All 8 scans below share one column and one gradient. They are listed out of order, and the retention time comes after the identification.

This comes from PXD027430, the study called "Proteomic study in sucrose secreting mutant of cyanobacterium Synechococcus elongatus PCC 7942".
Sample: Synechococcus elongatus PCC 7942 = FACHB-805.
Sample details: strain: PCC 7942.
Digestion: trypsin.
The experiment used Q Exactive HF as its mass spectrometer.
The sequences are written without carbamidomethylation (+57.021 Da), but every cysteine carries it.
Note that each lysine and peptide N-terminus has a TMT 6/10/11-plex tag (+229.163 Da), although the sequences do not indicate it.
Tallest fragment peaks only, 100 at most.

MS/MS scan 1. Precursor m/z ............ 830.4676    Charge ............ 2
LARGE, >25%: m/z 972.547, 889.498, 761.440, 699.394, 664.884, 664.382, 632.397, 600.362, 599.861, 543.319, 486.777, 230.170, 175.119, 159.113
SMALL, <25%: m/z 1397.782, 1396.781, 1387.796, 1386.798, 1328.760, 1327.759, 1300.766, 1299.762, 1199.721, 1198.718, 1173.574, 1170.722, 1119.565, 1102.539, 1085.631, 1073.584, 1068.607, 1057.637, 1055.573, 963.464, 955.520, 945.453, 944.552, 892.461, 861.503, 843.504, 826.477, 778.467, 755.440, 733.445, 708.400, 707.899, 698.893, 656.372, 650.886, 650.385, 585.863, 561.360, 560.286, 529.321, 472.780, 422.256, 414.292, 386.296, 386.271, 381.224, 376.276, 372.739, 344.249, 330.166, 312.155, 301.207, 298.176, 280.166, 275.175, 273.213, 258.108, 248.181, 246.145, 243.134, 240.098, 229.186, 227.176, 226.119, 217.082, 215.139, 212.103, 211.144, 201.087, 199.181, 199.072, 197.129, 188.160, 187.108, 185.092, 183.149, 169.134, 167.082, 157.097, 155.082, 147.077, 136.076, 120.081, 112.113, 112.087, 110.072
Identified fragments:
y2 147.08
y3 246.15
b1 386.27
b5 843.50
b6 972.55
b6^2 486.78
b7 1085.63
b7^2 543.32
b8 1198.72
b8^2 599.86
b9 1327.76
b9^2 664.38
b10^2 707.90
b3-17 656.37
b4-17 755.44
b5-17 826.48
b6-17 955.52
b7-17 1068.61
b10-18 1396.78
b10-18^2 698.89
a6 944.55
a7 1057.64
a8 1170.72
a9 1299.76
internal LES-18 312.16
internal LES 330.17
R-17 immonium 112.09
cleaved tag 230.17
b8^2 13C 600.36
b9^2 13C 664.88
b10-18^2 13C 699.39
b10^2 13C 708.40
b8 13C 1199.72
a9 13C 1300.77
b9 13C 1328.76
b10-18 13C 1397.78
Sequence: RWTVAEILESVGA - 99%
Elution time: 93.6 minutes

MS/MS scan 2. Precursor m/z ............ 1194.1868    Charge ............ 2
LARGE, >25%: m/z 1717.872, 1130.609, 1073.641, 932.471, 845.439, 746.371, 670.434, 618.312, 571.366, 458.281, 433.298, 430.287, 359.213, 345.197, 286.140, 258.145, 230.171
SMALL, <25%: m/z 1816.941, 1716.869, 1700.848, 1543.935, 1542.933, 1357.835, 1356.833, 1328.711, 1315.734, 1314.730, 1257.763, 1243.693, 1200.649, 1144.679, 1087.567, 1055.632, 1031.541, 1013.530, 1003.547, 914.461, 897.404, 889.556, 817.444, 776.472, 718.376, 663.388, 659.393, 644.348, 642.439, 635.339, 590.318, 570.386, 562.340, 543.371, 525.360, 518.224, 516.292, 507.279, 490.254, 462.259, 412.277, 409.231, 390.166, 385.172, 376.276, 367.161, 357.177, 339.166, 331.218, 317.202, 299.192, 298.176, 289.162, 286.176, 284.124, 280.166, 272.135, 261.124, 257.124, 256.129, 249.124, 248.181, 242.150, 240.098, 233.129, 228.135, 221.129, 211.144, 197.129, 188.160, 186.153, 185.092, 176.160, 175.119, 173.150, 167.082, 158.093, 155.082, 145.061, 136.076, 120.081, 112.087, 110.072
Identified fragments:
y1 376.28
y2 433.30
y3 562.34
y4 663.39
y5 776.47
y6 889.56
y8 1073.64
y9 1144.68
y10 1257.76
y11 1356.83
y13 1542.93
b1 359.21
b2 490.25
b3 618.31
b4 746.37
b5 845.44
b6 932.47
b7 1031.54
b8 1130.61
b9 1243.69
b10 1314.73
y8-18 1055.63
b6-18 914.46
b7-18 1013.53
a1 331.22
a2 462.26
a3 590.32
a4 718.38
a5 817.44
a7 1003.55
internal APS 256.13
internal PSL-18 280.17
internal VSV 286.18
internal PSL 298.18
cleaved tag 230.17
b10 13C 1315.73
y11 13C 1357.84
y13 13C 1543.94
Sequence: EMQQVSVVIAPSLLTEGK - 99%
Elution time: 82.0 minutes

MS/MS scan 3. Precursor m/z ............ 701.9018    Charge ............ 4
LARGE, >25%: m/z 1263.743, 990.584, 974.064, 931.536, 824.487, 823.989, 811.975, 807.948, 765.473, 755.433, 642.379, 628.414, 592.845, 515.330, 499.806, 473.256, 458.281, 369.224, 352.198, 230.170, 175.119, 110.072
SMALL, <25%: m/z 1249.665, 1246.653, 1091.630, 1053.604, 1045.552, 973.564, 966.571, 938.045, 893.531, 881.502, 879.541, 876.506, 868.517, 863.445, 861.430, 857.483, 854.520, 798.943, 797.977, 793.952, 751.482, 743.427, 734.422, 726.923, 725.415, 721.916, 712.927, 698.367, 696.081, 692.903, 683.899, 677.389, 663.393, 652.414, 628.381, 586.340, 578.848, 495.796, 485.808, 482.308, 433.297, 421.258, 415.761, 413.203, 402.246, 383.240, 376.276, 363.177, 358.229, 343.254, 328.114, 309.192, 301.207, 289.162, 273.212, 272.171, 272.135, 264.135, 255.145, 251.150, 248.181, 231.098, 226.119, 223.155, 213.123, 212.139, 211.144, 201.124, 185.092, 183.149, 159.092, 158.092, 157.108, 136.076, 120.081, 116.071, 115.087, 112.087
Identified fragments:
y1 175.12
y2 289.16
y3 402.25
y4 515.33
y5 628.41
y6 765.47
y6^2 383.24
y7 893.53
y8 990.58
y8^2 495.80
y9 1091.63
b1 358.23
b2 473.26
b3^2 415.76
b5^2 499.81
b6^2 592.85
b7^2 642.38
b8^2 692.90
b9^2 743.43
b10^2 807.95
b11^2 857.48
y1-18 157.11
y1-17 158.09
y2-17 272.14
y7-17 876.51
y8-17 973.56
b8-18^2 683.90
b9-18^2 734.42
b10-18^2 798.94
internal VT 201.12
internal HL-28 223.16
internal PQ 226.12
internal TE 231.10
internal HL 251.15
internal PQH 363.18
H immonium 110.07
R-17 immonium 112.09
W immonium 159.09
cleaved tag 230.17
Sequence: QDKPAWVTTEVTPQHLLLNR - 99%
Likely co-fragmented peptide: LDQVRPISSQVGLLPPR, 3+, precursor 702.09. Ions: y2 272.17, y3 369.22, b2 458.28, y4 482.31, b3 586.34, y6 652.41, y7 751.48, y8 879.54, y9 966.57, y10 1053.60, y12 1263.74
Elution time: 60.1 minutes

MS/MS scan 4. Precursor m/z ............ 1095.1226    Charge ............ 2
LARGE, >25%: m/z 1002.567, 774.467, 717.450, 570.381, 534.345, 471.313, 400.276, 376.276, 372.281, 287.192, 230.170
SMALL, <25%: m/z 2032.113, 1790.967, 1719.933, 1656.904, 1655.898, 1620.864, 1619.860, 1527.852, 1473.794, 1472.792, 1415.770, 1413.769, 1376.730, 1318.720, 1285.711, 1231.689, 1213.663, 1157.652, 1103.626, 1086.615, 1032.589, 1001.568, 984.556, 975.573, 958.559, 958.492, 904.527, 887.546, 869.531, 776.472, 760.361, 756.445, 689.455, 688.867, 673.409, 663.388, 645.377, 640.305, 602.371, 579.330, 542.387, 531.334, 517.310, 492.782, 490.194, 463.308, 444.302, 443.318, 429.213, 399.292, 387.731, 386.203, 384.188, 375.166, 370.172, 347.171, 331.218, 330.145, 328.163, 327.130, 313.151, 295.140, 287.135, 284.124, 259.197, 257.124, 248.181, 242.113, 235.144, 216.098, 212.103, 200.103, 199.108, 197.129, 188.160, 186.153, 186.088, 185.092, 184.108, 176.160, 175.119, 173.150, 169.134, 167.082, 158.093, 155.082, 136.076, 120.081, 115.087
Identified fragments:
y1 376.28
y2 463.31
y3 534.35
y4 663.39
y5 776.47
y6 904.53
y7 975.57
y8 1032.59
y9 1103.63
y10 1231.69
y11 1318.72
y12 1415.77
y13 1472.79
y14 1619.86
b1 287.19
b2 400.28
b3 471.31
b4 570.38
b5 717.45
b6 774.47
b8 958.56
b9 1086.62
b10 1157.65
b12 1285.71
b13 1413.77
b15 1655.90
y4-18 645.38
y10-18 1213.66
a1 259.20
a2 372.28
a3 443.32
a4 542.39
a5 689.46
internal GP 155.08
internal PS-18 167.08
internal PS 185.09
internal QA 200.10
internal SQ 216.10
internal GPS 242.11
internal QAG 257.12
internal SQA 287.14
internal PSQ-18 295.14
internal PSQ 313.15
internal QAGA 328.16
internal GPSQ 370.17
internal PSQA 384.19
F immonium 120.08
cleaved tag 230.17
y13 13C 1473.79
y14 13C 1620.86
b15 13C 1656.90
Sequence: GIAVFGPSQAGAQIEASK - 99%
Elution time: 64.8 minutes

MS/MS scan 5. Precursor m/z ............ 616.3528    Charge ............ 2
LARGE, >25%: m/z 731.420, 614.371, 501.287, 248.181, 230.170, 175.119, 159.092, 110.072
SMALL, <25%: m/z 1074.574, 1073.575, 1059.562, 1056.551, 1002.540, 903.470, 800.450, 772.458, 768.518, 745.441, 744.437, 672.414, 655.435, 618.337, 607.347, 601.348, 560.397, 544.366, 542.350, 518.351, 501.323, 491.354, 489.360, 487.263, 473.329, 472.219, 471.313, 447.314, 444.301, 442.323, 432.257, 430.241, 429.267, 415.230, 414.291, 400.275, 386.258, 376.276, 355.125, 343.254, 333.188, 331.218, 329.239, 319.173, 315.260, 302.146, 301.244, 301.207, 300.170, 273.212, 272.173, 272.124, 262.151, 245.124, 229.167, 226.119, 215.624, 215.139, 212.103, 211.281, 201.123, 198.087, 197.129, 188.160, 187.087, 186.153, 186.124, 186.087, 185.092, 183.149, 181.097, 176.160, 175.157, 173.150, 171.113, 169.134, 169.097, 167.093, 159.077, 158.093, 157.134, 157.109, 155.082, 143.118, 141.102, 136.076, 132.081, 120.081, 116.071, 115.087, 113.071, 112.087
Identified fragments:
y1 175.12
y2 262.15
y3 319.17
y4 432.26
y5 618.34
y6 731.42
y8 903.47
b1 329.24
b2 386.26
b3 501.29
b4 614.37
b5 800.45
y1-18 157.11
y1-17 158.09
y2-17 245.12
y3-17 302.15
y4-17 415.23
a1 301.24
a5 772.46
parent-18^2 607.35
internal GDIW 472.22
R-17 immonium 112.09
W immonium 159.09
cleaved tag 230.17
Sequence: VGDIWIGSR - 99%
Elution time: 58.7 minutes

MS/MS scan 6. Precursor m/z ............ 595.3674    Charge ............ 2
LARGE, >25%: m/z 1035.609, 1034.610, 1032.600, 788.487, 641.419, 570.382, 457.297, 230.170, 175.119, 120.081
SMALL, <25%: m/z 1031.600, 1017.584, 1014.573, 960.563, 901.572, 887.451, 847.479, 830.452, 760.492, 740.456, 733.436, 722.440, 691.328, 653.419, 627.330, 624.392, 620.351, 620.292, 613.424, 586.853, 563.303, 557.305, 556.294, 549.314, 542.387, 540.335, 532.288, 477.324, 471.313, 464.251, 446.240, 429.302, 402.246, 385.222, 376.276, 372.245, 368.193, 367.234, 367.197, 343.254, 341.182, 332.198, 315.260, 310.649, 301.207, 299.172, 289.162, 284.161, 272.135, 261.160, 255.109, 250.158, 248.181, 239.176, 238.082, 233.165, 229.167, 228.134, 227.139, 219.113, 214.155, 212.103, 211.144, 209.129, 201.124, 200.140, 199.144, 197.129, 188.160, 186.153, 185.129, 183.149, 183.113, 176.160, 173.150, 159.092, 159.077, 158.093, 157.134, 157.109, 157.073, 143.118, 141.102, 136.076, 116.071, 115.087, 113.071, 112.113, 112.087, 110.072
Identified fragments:
y1 175.12
y2 289.16
y3 402.25
y4 549.31
y5 620.35
y6 733.44
y7 847.48
b1 343.25
b2 457.30
b3 570.38
b4 641.42
b5 788.49
b6 901.57
y1-18 157.11
y1-17 158.09
y2-17 272.14
y3-17 385.22
y4-17 532.29
y7-17 830.45
b4-17 624.39
a1 315.26
a2 429.30
a3 542.39
a4 613.42
a5 760.49
parent-17^2 586.85
internal LA-28 157.13
internal LA 185.13
internal NL-28 200.14
internal AF 219.11
internal NL 228.13
internal FL-28 233.17
internal FL 261.16
internal NLA 299.17
internal LAF 332.20
internal NLAF 446.24
R-17 immonium 112.09
F immonium 120.08
cleaved tag 230.17
Sequence: LNLAFLNR - 99%
Elution time: 68.4 minutes

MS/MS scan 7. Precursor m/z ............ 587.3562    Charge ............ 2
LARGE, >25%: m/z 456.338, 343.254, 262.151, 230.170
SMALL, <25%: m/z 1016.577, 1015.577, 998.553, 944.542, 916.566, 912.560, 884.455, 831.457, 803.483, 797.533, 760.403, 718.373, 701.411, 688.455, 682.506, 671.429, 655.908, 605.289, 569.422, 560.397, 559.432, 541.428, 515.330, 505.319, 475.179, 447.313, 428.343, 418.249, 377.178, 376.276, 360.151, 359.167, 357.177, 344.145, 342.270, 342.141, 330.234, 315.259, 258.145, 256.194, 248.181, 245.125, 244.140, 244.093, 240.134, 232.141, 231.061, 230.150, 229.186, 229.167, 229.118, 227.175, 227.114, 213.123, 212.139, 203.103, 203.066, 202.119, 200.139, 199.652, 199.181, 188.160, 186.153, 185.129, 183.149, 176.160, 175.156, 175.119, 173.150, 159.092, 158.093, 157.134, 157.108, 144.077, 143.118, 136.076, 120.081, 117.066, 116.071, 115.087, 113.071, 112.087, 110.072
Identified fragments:
y1 175.12
y2 262.15
y3 377.18
y5 605.29
y6 718.37
y7 831.46
b1 343.25
b2 456.34
b3 569.42
b4 682.51
b5 797.53
b6 912.56
y1-18 157.11
y1-17 158.09
y2-18 244.14
y2-17 245.13
y3-18 359.17
y3-17 360.15
y4-17 475.18
a1 315.26
a2 428.34
a3 541.43
internal LI-28 199.18
internal DS 203.07
internal LI 227.18
internal ID 229.12
internal DD 231.06
internal IDD 344.15
R-17 immonium 112.09
cleaved tag 230.17
Sequence: ILIIDDSR - 99%
Elution time: 59.0 minutes

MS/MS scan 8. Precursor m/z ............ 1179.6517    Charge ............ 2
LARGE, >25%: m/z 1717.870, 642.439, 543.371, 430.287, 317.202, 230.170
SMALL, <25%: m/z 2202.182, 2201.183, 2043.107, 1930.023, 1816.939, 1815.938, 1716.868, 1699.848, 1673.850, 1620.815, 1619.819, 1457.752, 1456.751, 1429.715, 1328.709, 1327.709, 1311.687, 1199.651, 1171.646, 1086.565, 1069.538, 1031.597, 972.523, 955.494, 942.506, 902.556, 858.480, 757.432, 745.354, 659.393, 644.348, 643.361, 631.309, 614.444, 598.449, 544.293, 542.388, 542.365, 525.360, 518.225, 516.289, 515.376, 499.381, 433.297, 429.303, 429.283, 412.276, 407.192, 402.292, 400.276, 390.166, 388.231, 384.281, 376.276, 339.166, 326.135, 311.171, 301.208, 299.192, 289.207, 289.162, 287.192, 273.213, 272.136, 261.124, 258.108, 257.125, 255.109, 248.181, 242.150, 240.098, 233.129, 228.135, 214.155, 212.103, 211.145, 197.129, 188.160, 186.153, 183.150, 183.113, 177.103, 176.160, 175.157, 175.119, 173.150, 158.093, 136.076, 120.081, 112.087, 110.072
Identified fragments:
y1 175.12
y2 289.16
y3 388.23
y4 516.29
y5 644.35
y6 757.43
y7 858.48
y8 972.52
y9 1086.57
y10 1199.65
y11 1327.71
y12 1456.75
y13 1619.82
y14 1716.87
y15 1815.94
b1 317.20
b2 430.29
b3 543.37
b4 642.44
b6 902.56
b7 1031.60
y1-17 158.09
y2-17 272.14
y8-17 955.49
y9-17 1069.54
y14-17 1699.85
b2-18 412.28
b3-18 525.36
a1 289.21
a2 402.29
a3 515.38
a4 614.44
internal VP 197.13
internal QL-28 214.16
internal LN 228.14
internal PY-28 233.13
internal EQ-18 240.10
internal QL 242.15
internal QQ 257.13
internal EQ 258.11
internal PY 261.12
internal PYE 390.17
internal PYEQ 518.23
internal PYEQL 631.31
internal PYEQLN 745.35
R-17 immonium 112.09
Y immonium 136.08
cleaved tag 230.17
y11 13C 1328.71
y12 13C 1457.75
y13 13C 1620.82
Sequence: SLLVPYEQLNNTLQQVNR - 99%
Elution time: 81.8 minutes